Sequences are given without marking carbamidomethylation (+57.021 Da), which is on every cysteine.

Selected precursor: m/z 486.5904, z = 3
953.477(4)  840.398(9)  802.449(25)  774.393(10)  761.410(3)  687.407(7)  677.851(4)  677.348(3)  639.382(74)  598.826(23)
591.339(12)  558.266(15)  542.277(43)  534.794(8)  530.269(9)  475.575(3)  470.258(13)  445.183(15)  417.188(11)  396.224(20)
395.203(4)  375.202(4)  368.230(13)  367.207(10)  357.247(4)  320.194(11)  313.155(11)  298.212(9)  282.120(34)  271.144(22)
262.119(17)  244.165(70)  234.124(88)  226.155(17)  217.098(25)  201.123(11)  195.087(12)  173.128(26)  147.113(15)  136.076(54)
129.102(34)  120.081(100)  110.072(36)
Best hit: NFLSGHYPANLPK 99%
Modified residues: none
Elemental formula: C68H100N18O18
Monoisotopic mass: 1456.7463 Da
Precursor mass error: +2.1 ppm
Share of listed intensity explained: 80%
Bonds covered: 8 of 12
Protein's organism: Caenorhabditis elegans
Order not fixed by the main ion series: N1-F2, S4-G5, P8-N10
Fragment matches: [(110.07, "H immonium"), (120.08, "F immonium"), (129.10, "y1-H2O"), (136.08, "Y immonium"), (147.11, "y1"), (173.13, "internal-LS-CO"), (195.09, "internal-GH"), (201.12, "internal-LS"), (226.16, "y2-H2O"), (234.12, "a2"), (244.17, "y2"), (262.12, "b2"), (282.12, "internal-SGH"), (320.19, "y6++"), (357.25, "y3"), (375.20, "b3"), (395.20, "internal-LSGH"), (396.22, "internal-PANL"), (445.18, "internal-SGHY"), (470.26, "y8++"), (542.28, "y10++"), (598.83, "y11++"), (639.38, "y6"), (802.45, "y7")]

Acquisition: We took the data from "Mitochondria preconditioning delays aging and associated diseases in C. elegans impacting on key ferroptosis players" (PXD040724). The origin of the sample is Caenorhabditis elegans. About 4000 worms per sample lysed with a TissueLyser II, in-solution tryptic digestion, micro-SPE clean-up, LC-MS/MS on a Q Exactive. Conditions of this sample: material: whole worms; extract: tryptic digest of worm lysate. The protease here was trypsin. Instrument of acquisition: Q Exactive.